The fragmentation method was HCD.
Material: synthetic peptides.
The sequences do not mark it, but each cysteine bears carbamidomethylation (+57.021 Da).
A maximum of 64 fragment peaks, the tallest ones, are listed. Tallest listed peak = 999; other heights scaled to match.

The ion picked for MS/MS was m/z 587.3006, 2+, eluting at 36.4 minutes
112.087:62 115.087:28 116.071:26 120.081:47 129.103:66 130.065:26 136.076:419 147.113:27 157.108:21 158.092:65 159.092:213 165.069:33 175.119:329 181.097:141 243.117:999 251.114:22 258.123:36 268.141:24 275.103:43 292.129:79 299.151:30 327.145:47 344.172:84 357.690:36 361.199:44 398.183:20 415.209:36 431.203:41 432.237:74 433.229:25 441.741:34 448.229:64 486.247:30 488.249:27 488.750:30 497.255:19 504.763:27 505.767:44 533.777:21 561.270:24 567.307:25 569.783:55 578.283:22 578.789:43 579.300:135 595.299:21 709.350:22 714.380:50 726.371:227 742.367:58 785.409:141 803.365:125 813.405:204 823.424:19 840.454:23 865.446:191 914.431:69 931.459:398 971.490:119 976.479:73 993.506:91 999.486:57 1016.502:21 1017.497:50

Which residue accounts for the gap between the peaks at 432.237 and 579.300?
With a residue mass of 147.068, phenylalanine (F) matches the gap of 147.063.

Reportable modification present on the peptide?
No.

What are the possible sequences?
YQRFFAWR (99%)

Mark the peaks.
112.087 (Imm-R-NH3), 120.081 (Imm-F), 136.076 (Imm-Y), 157.108 (y1-H2O+), 158.092 (y1-NH3+), 159.092 (Imm-W), 175.119 (y1+), 258.123 (internal AW), 275.103 (b2-NH3+), 292.129 (b2+), 344.172 (y2-NH3+), 361.199 (y2+), 415.209 (y3-NH3+), 431.203 (b3-NH3+), 432.237 (y3+), 433.229 (y6-NH3++), 441.741 (y6++), 448.229 (b3+), 497.255 (y7-NH3++), 505.767 (y7++), 567.307 (a4+), 578.789 (prec-NH3++), 579.300 (y4+), 595.299 (b4+), 709.350 (y5-NH3+), 726.371 (y5+), 742.367 (b5+), 785.409 (a6+), 813.405 (b6+), 865.446 (y6-NH3+), 971.490 (a7+), 993.506 (y7-NH3+), 999.486 (b7+)

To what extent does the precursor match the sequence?
The computed m/z is 587.3013; the error is therefore -1.1 ppm.